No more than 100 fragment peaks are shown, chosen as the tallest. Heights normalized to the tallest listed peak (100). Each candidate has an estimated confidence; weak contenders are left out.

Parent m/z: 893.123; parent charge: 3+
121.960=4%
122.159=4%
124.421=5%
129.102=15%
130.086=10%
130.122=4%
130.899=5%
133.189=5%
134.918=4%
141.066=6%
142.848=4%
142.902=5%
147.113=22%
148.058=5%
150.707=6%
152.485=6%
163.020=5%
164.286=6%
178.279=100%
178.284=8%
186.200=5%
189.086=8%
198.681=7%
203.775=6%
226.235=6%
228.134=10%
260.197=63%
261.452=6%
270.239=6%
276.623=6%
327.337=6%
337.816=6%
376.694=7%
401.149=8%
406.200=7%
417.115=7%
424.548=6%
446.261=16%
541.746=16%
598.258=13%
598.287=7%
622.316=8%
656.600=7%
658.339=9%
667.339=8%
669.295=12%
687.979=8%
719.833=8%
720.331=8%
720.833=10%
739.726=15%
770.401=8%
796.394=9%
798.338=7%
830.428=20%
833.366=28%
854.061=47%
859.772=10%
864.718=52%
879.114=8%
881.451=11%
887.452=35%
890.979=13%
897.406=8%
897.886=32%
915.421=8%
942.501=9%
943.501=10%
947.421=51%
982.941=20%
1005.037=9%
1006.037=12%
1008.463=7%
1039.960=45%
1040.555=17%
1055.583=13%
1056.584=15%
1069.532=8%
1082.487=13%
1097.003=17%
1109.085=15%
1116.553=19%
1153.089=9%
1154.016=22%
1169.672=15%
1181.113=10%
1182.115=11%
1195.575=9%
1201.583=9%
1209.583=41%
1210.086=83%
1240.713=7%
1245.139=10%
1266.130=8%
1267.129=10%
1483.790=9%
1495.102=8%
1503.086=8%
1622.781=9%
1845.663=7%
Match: TSGAGSHAEVNALNEALLQRPDADLK
How sure: very strong
Alternative assignments: none found
PTMs: none | Elemental formula: C112H185N35O41 | Monoisotopic mass: 2676.3467 Da | Backbone bonds with an ion: 16 of 25 | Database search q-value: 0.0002 | Protein match: Toxin YwqJ (ywqJ, P96722) | Protein positions: 531-556 | Protein's organism: Bacillus subtilis | Precursor neutral mass: 2676.347 Da | Order taken from the database: T1-S2, G3-A4, G5-S6, N11-A12, N14-E15, A16-L17, Q19-R20, P21-D22, A23-D24
Assigned peaks: 129.102 (y1-H2O), 130.086 (y1-NH3), 147.113 (y1), 189.086 (b2), 260.197 (y2), 446.261 (y4), 541.746 (b12++), 598.258 (b7), 598.287 (b13++), 658.339 (y6), 669.295 (b8), 719.833 (b15++), 720.331 (b15++ M+1), 720.833 (b15++ M+2), 798.338 (b9), 830.428 (y24+++), 887.452 (parent-NH3+++), 890.979 (y16++), 897.406 (b10), 942.501 (y8), 943.501 (y8 M+1), 1005.037 (y18++), 1040.555 (y19++), 1055.583 (y9), 1056.584 (y9 M+1), 1082.487 (b12), 1109.085 (y20++), 1116.553 (b22++), 1181.113 (y22++), 1195.575 (b13), 1209.583 (b24++), 1210.086 (b24++ M+1), 1245.139 (y24++), 1266.130 (b25++), 1622.781 (b17)

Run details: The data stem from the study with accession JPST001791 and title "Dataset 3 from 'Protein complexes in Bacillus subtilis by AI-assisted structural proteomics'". The sample analysed here came from Bacillus subtilis subsp. subtilis str. 168. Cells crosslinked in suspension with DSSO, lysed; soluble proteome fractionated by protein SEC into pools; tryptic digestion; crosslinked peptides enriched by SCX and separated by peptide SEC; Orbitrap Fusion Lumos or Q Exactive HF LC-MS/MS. Sample details: strain: 168; material: cells, soluble proteome; treatment: in-cell crosslinking with DSSO; extract: crosslinked peptides enriched by cation exchange and size exclusion chromatography. enzyme=trypsin. Source instrument: Orbitrap Fusion Lumos.